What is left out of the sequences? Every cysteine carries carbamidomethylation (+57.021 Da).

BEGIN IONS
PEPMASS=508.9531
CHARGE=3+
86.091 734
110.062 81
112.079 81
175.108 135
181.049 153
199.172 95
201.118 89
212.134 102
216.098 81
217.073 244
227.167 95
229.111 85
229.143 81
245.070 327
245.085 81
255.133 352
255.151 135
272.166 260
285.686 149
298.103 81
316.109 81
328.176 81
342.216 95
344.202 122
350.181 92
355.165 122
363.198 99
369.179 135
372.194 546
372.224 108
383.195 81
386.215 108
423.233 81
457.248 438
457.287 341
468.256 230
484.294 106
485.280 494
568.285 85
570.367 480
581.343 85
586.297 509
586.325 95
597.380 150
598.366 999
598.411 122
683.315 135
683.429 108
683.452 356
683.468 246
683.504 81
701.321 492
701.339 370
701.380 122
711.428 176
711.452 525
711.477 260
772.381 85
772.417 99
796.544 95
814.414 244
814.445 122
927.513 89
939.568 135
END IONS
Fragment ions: 272.166 y2 +PR | 386.215 y3 +N | 457.248 y4 +A | 586.297 y5 +E | 701.321 y6 +D | 814.414 y7 +I | 216.098 b2 +TN | 372.194 b3 +R | 485.280 b4 +L | 598.366 b5 +I | 711.452 b6 +I | 939.568 b8 +ID | 568.285 y5-H2O | 683.315 y6-H2O | 355.165 b3-NH3 | 468.256 b4-NH3 | 581.343 b5-NH3 | 344.202 a3 | 457.287 a4 | 683.452 a6
Peptide call: TNRLIIIDEANPR
Reliability: 0.99
Modified residues: none | Formula: C65H113N21O21 | Calculated monoisotopic mass: 1523.8420 Da | Precursor mass error: -3.0 ppm | Share of listed intensity explained: 48% | Bonds covered: 10 of 12 | Protein match: Acetoin:2,6-dichlorophenolindophenol oxidoreductase subunit beta (acoB, O34591) | Residues: 266-278

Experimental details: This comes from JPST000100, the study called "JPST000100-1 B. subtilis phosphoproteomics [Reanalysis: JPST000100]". organism=Bacillus subtilis. Recorded for this sample: extract: phosphopeptide enrichment. Proteins were subjected to digestion with trypsin. Recorded on TripleTOF 5600.